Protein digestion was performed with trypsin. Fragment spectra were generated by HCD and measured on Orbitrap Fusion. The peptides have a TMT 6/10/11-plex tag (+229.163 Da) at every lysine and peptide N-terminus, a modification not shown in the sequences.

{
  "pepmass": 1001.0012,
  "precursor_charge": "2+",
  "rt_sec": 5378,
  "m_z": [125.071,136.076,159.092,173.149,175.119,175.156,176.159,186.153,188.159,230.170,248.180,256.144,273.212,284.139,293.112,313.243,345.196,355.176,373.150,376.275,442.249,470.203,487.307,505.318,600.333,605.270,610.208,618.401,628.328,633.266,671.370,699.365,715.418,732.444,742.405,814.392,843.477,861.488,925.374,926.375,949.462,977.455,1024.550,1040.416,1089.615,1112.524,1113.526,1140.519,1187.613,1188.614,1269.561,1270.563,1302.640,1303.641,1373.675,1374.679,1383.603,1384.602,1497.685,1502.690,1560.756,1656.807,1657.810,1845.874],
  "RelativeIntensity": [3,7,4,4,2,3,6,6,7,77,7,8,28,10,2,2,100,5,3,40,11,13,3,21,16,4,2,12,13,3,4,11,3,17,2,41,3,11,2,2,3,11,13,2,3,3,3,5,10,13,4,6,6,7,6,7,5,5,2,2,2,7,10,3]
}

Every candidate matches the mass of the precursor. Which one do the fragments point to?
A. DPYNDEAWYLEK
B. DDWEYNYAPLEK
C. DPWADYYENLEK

C, i.e. DPWADYYENLEK.

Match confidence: 99%
Ion assignments: y1 (376.275), y2 (505.318), y3 (618.401), y4 (732.444), y5 (861.488), y6 (1024.550), y7 (1187.613), y8 (1302.640), y9 (1373.675), y11 (1656.807), b1 (345.196), b2 (442.249), b3 (628.328), b4 (699.365), b5 (814.392), b6 (977.455), b7 (1140.519), b8 (1269.561), b9 (1383.603), y2-H2O (487.307), y4-NH3 (715.418), y5-H2O (843.477), a3 (600.333), a4 (671.370), a6 (949.462), a7 (1112.524), internal-PW-CO (256.144), internal-PW (284.139), internal-YE (293.112), internal-PWA (355.176), internal-WAD (373.150), internal-PWAD (470.203), internal-PWADY (633.266), imm(Y) (136.076), imm(W) (159.092), cleaved tag (230.170), a7 iso1 (1113.526), y7 iso1 (1188.614), b8 iso1 (1270.563), y8 iso1 (1303.641), y9 iso1 (1374.679), b9 iso1 (1384.602), y11 iso1 (1657.810)